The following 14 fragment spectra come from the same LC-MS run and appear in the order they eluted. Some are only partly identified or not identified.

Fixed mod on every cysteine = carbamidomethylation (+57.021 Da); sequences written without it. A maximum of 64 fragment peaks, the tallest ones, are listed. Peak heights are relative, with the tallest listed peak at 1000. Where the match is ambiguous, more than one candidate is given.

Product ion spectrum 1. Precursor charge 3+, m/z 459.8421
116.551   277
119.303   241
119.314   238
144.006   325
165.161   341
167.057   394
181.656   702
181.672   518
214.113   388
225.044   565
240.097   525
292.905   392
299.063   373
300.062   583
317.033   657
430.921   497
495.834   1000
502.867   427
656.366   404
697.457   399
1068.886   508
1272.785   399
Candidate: no confident match

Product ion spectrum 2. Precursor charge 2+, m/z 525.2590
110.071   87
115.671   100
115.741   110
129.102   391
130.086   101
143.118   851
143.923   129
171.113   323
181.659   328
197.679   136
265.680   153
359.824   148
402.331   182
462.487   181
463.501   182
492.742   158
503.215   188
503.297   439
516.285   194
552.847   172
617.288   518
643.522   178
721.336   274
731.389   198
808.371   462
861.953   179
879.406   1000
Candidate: no peptide assigned

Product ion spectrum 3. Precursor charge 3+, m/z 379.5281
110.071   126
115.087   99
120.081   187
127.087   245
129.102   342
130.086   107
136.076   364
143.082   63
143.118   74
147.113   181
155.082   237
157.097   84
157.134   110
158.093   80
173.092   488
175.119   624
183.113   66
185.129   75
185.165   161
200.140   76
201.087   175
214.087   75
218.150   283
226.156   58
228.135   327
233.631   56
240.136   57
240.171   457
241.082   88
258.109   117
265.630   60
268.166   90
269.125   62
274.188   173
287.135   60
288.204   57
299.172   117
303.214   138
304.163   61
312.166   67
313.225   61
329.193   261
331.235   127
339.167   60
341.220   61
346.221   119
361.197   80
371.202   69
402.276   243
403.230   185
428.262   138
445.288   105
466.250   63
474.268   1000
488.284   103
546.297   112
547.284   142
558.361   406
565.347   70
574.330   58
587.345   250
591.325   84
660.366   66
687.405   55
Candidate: no reliable match

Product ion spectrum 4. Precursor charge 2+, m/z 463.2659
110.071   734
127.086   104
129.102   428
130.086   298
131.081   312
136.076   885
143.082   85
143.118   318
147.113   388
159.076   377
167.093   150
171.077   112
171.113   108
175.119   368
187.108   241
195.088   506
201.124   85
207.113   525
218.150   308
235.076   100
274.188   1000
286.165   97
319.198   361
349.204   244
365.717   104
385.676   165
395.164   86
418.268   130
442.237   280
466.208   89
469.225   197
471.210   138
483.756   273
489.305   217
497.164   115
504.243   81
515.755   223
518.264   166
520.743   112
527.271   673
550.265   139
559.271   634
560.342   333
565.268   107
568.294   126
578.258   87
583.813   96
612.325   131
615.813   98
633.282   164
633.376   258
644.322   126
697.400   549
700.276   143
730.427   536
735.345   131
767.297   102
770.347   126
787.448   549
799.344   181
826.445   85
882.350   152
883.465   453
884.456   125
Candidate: unassigned
A peptide near this m/z would explain some peaks: TGLSM[Oxidation]GEHAAVTAK, 3+, precursor 463.57. Ions: 147.113 is y1, 159.076 is b2, 218.150 is y2, 319.198 is y3, 418.268 is y4, 489.305 is y5, 560.342 is y6, 697.400 is y7, 826.445 is y8, 883.465 is y9

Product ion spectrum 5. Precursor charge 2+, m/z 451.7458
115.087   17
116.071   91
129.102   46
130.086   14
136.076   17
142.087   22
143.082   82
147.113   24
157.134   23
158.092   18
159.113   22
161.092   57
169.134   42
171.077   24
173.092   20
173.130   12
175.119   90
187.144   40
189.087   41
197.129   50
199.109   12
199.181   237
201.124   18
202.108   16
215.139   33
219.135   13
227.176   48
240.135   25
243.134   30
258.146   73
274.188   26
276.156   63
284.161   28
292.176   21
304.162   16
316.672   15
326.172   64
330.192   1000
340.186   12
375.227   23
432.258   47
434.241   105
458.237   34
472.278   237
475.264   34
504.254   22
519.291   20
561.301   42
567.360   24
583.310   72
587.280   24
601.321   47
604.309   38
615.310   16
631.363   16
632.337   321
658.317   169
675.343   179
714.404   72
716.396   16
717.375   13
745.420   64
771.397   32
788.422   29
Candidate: NRAASEVR 70%; something unlisted 30%
Interpreted peaks:
115.087   17 ?
116.071   91 ?
129.102   46 ?
130.086   14 ?
136.076   17 ?
142.087   22 ?
143.082   82 ?
147.113   24 ?
157.134   23 ?
158.092   18 y1-NH3
159.113   22 ?
161.092   57 ?
169.134   42 ?
171.077   24 ?
173.092   20 ?
173.130   12 ?
175.119   90 y1
187.144   40 ?
189.087   41 ?
197.129   50 ?
199.109   12 ?
199.181   237 ?
201.124   18 ?
202.108   16 ?
215.139   33 ?
219.135   13 ?
227.176   48 ?
240.135   25 ?
243.134   30 ?
258.146   73 ?
274.188   26 y2
276.156   63 ?
284.161   28 ?
292.176   21 ?
304.162   16 ?
316.672   15 y6++
326.172   64 ?
330.192   1000 ?
340.186   12 ?
375.227   23 ?
432.258   47 ?
434.241   105 ?
458.237   34 ?
472.278   237 ?
475.264   34 ?
504.254   22 ?
519.291   20 ?
561.301   42 y5
567.360   24 ?
583.310   72 ?
587.280   24 ?
601.321   47 ?
604.309   38 ?
615.310   16 y6-NH3
631.363   16 ?
632.337   321 y6
658.317   169 ?
675.343   179 ?
714.404   72 ?
716.396   16 ?
717.375   13 ?
745.420   64 ?
771.397   32 ?
788.422   29 ?

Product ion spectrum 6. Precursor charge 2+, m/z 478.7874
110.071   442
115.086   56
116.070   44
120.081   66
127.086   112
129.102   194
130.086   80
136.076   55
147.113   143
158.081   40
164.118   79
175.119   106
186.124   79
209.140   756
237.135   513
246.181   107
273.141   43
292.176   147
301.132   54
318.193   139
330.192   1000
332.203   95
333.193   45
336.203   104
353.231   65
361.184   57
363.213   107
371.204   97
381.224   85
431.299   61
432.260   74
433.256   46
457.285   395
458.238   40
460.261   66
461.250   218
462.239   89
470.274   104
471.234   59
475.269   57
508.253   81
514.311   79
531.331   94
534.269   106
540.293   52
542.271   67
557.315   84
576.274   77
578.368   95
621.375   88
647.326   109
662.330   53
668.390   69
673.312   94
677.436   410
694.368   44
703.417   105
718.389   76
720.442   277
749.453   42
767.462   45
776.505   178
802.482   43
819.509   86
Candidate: unidentified
A peptide near this m/z would explain some peaks: QRADAMLADAQSR, 3+, precursor 478.24. Ions: 175.119 is y1, 461.250 is y4, 471.234 is b4, 542.271 is b5, 576.274 is y5, 673.312 is b6

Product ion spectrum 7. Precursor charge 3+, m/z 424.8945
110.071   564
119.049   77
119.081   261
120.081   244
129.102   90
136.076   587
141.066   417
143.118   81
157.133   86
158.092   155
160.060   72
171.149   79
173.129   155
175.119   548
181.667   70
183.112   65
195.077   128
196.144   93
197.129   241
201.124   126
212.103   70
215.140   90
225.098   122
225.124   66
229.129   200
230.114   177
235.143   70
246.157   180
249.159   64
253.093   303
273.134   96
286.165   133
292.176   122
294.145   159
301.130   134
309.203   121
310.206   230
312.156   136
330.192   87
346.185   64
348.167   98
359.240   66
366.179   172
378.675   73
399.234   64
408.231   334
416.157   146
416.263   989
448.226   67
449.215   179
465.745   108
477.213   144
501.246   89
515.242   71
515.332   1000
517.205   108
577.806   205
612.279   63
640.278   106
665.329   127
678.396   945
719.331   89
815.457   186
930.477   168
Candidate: not identified

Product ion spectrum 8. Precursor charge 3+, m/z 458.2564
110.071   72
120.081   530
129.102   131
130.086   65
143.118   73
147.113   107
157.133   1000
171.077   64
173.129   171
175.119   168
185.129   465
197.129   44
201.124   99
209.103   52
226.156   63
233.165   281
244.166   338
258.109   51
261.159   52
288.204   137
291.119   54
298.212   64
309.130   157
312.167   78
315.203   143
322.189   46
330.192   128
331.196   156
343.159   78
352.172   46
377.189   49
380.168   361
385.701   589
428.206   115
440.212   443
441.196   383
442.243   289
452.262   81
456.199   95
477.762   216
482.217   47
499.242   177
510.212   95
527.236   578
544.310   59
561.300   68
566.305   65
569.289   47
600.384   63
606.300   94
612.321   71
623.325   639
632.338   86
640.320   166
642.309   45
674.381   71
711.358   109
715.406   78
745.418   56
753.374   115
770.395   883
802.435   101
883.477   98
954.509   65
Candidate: none found

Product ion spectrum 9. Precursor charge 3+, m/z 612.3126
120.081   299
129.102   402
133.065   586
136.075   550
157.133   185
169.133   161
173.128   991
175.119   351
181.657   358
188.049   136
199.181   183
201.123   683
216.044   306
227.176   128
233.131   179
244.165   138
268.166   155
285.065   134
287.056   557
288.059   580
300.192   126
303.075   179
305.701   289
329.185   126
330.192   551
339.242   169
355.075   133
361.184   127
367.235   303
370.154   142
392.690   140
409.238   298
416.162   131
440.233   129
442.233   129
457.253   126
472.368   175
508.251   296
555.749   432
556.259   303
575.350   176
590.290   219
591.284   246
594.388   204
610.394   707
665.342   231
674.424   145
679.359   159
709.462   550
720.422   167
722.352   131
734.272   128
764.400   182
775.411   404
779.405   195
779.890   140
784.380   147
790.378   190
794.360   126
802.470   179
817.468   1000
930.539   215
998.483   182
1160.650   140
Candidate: no confident match

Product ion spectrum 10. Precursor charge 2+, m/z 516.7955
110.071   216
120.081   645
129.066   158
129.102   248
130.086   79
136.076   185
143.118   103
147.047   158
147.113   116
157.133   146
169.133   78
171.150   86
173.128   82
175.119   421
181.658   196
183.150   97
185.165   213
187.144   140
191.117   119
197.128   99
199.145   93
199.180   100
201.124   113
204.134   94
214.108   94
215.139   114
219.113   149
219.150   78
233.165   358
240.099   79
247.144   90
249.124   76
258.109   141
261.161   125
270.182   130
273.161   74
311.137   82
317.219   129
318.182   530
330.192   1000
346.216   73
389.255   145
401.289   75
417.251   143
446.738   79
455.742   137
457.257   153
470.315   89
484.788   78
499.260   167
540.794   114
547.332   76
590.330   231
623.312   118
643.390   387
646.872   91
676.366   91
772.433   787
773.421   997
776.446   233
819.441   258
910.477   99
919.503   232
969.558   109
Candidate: LTQSMAIIR 25%; something unlisted 75%
Interpreted peaks:
110.071   216 ?
120.081   645 ?
129.066   158 ?
129.102   248 ?
130.086   79 ?
136.076   185 ?
143.118   103 ?
147.047   158 ?
147.113   116 ?
157.133   146 ?
169.133   78 ?
171.150   86 ?
173.128   82 ?
175.119   421 y1
181.658   196 ?
183.150   97 ?
185.165   213 ?
187.144   140 a2
191.117   119 ?
197.128   99 b2-H2O
199.145   93 ?
199.180   100 ?
201.124   113 ?
204.134   94 ?
214.108   94 ?
215.139   114 b2
219.113   149 ?
219.150   78 ?
233.165   358 ?
240.099   79 ?
247.144   90 ?
249.124   76 ?
258.109   141 ?
261.161   125 ?
270.182   130 ?
273.161   74 ?
311.137   82 ?
317.219   129 ?
318.182   530 ?
330.192   1000 ?
346.216   73 ?
389.255   145 ?
401.289   75 y3
417.251   143 ?
446.738   79 ?
455.742   137 ?
457.257   153 ?
470.315   89 ?
484.788   78 ?
499.260   167 ?
540.794   114 ?
547.332   76 ?
590.330   231 ?
623.312   118 ?
643.390   387 ?
646.872   91 ?
676.366   91 ?
772.433   787 ?
773.421   997 ?
776.446   233 ?
819.441   258 ?
910.477   99 ?
919.503   232 y8
969.558   109 ?
Apparently also in the isolation window: AGELVGLHPEATISR, 3+, precursor 517.28. Ions: 129.066 is b2, 258.109 is b3, 676.366 is y6, 773.421 is y7, 910.477 is y8

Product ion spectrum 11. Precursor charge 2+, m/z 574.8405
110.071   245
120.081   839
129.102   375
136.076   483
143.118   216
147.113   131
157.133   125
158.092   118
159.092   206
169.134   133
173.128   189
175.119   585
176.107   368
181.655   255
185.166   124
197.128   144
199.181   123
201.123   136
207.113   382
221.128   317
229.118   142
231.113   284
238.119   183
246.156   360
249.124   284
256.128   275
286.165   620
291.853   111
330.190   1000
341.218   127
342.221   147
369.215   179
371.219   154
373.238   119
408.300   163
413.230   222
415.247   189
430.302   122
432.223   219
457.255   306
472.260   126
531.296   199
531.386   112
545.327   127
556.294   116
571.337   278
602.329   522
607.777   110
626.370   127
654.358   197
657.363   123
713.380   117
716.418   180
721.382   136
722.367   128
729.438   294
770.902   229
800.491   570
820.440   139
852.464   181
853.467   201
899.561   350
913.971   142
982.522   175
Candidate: not identified

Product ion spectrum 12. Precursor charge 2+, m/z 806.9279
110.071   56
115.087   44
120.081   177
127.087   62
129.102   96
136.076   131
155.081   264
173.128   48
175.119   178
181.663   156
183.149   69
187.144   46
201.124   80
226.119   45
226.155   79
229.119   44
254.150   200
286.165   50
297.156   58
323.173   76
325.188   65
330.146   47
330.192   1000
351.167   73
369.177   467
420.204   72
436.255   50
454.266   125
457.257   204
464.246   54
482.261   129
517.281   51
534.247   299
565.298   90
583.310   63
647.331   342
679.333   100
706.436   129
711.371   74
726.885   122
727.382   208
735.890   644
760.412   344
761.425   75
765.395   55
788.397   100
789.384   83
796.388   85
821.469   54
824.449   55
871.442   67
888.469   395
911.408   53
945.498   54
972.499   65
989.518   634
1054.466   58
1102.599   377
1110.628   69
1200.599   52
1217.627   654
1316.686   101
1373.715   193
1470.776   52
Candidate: none found

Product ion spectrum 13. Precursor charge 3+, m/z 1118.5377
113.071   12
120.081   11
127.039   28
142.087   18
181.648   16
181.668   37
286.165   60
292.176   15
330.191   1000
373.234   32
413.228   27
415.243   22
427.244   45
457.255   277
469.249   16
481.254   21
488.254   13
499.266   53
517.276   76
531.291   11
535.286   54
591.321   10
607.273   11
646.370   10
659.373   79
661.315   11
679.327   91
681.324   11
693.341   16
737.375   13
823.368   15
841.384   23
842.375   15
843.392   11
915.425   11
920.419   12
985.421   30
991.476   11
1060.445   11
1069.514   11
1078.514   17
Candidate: unassigned

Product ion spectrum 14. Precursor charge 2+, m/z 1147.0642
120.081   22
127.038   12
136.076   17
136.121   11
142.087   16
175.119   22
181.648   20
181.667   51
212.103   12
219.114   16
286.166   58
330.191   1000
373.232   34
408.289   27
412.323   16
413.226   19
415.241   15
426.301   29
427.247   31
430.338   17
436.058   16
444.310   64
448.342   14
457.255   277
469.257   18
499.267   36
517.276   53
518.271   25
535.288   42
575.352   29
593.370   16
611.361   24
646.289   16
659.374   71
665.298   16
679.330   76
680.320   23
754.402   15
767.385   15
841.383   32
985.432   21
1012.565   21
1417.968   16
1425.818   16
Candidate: no reliable match

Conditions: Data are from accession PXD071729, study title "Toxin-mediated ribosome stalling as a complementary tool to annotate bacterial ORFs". This sample is of Mycobacterium tuberculosis H37Rv origin. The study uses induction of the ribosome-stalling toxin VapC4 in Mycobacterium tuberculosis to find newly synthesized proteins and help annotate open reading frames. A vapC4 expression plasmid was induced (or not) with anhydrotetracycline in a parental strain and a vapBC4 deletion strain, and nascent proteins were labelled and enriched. Peptides were produced with trypsin as the protease. The experiment used Orbitrap Eclipse as its mass spectrometer.